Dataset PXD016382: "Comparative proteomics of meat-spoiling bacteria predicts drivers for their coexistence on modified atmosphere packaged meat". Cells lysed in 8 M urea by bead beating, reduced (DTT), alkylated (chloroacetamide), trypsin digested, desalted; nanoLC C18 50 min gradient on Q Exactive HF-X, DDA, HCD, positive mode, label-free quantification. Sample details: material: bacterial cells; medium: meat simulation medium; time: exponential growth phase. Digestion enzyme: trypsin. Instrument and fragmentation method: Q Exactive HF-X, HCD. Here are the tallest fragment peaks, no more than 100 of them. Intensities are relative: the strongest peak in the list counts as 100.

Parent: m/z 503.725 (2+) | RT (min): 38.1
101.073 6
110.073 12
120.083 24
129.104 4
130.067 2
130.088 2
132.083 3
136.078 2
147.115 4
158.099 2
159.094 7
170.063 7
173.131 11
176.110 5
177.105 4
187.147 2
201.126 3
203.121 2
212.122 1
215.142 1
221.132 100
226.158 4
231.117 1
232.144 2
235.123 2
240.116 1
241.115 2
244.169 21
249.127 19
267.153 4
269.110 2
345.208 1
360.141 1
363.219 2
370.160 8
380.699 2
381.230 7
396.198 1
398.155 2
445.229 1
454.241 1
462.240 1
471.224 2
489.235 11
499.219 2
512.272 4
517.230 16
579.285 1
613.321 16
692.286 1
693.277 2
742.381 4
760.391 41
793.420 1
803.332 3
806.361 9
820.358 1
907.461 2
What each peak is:
  147.115 y(1)
  462.240 y(3)
  692.286 y(5)
  820.358 y(6)
  130.088 y(1)-NH3
  803.332 y(6)-NH3
  159.094 W immonium
Possible identities:
  WQDDWEK [good, 90%]
Elemental formula: C46H59N11O15; Theoretical neutral mass: 1005.4192 Da; Matched intensity: 4%; Bond coverage: 4 of 6; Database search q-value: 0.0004; Observed mass: 1005.435 Da